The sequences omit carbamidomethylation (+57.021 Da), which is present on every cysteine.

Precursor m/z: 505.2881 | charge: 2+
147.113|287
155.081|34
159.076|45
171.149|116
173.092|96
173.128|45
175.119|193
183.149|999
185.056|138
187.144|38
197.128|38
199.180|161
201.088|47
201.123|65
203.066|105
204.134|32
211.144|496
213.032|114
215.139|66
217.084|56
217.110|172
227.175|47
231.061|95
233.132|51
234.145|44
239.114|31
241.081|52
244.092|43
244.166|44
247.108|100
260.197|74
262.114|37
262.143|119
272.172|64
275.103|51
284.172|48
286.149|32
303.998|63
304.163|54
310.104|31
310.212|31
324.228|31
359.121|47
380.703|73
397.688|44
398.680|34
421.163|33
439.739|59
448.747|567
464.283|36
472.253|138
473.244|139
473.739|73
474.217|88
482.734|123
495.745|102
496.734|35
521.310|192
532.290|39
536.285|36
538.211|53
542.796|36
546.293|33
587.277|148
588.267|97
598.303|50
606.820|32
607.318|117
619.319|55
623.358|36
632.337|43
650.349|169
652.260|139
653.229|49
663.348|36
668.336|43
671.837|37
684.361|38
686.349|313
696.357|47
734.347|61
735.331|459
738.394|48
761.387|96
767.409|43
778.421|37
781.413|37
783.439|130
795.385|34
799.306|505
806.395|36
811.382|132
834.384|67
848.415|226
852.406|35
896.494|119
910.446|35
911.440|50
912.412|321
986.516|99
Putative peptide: LPLVDTHSK
Confidence: near certain, 99%
Modified residues: none
Molecular formula: C45H76N12O14
Error: +1.2 ppm
Matched intensity: 32%
Backbone bonds with an ion: 7 of 8
Taxon: Bos taurus
Observed mass: 1008.562 Da
Peptide ends: one end was not made by the enzyme
Fragment annotation:
| m/z | ion |
|---|---|
| 147.113 | y1 |
| 234.145 | y2 |
| 472.253 | y4 |
| 587.277 | y5 |
| 686.349 | y6 |
| 896.494 | y8 |
| 448.747 | y8++ |
| 211.144 | b2 |
| 324.228 | b3 |
| 668.336 | y6-H2O |
| 781.413 | y7-H2O |
| 439.739 | y8-H2O++ |
| 183.149 | a2 |
| 310.212 | internal PLV |
| 663.348 | internal PLVDTH |

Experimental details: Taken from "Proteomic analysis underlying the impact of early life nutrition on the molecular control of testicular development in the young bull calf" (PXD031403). The sample derives from Bos taurus. Holstein bull calves were fed a high or moderate plane of nutrition for the first 12 weeks of life. Testes parenchyma proteomes were compared to see how early life nutrition affects testicular development. Sample conditions: material: testes parenchyma. Protease: trypsin. Which instrument and fragmentation? Q Exactive and HCD.